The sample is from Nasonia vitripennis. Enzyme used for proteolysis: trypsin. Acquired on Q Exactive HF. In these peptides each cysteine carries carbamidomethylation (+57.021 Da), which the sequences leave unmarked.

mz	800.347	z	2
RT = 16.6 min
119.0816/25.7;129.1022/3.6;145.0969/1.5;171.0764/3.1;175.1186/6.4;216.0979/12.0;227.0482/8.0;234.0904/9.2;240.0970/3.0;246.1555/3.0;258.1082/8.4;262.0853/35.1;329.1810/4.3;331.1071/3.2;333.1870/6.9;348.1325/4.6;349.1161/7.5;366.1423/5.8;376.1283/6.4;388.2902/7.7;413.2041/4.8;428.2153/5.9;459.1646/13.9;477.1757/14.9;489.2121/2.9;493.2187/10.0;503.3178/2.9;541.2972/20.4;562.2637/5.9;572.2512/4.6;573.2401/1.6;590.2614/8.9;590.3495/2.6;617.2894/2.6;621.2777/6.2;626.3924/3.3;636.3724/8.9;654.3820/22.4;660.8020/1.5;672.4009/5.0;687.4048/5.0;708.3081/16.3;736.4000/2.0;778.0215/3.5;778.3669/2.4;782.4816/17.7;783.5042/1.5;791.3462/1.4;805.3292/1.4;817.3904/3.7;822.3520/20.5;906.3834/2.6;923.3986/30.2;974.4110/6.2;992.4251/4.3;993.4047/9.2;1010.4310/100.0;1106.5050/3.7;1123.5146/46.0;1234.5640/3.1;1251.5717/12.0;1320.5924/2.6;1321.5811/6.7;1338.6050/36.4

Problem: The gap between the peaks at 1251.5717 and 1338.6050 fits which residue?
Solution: Peak-to-peak difference 87.0333; matches serine (S), residue mass 87.0320.

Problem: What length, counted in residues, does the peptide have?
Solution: 14 residues in total.

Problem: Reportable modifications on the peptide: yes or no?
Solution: No reportable modification.

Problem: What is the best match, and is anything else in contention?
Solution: TCSQLSTNSQCSAR (prob. 99%)

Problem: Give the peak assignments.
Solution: y1 (175.1186), int SQ (216.0979), a2 (234.0904), y2 (246.1555), b2 (262.0853), int SQL (329.1810), b3-H2O (331.1071), y3 (333.1870), b3 (349.1161), int CSQ (376.1283), b4-H2O (459.1646), b4 (477.1757), int CSQL (489.2121), y4 (493.2187), y10^2 (562.2637), b5-H2O (572.2512), b5 (590.2614), y11-H2O^2 (617.2894), y5 (621.2777), y12-H2O^2 (660.8020), y6 (708.3081), precursor-H2O^2 (791.3462), y7-NH3 (805.3292), y7 (822.3520), y8 (923.3986), y9-H2O (992.4251), y9-NH3 (993.4047), y9 (1010.4310), y10 (1123.5146), y11 (1251.5717), y12-H2O (1320.5924), y12-NH3 (1321.5811), y12 (1338.6050)

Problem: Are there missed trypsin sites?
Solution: Zero.

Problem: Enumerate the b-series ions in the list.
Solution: b2, b3, b4 and b5.

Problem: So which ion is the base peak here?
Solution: The identity of the m/z 1010.4310 peak is y9: the last 9 residues (STNSQCSAR), charge 1+.